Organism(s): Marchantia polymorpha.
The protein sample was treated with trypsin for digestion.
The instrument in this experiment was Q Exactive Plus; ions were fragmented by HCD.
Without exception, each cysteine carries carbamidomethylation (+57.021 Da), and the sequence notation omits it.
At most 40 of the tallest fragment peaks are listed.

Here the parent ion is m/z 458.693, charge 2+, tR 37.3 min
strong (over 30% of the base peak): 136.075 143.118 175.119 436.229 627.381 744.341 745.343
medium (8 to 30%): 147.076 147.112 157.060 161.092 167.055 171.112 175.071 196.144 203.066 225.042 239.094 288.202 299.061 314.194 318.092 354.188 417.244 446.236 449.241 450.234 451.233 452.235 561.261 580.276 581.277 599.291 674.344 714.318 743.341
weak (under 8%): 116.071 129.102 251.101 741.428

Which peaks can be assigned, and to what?
175.119 [y1], 436.229 [y4], 599.291 [y5], 714.318 [y6], 203.066 [b2], 318.092 [b3], 175.071 [a2], 136.075 [imm(Y)]

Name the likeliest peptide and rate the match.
{"SDDYGFGR": "99%"}

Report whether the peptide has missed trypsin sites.
No, none.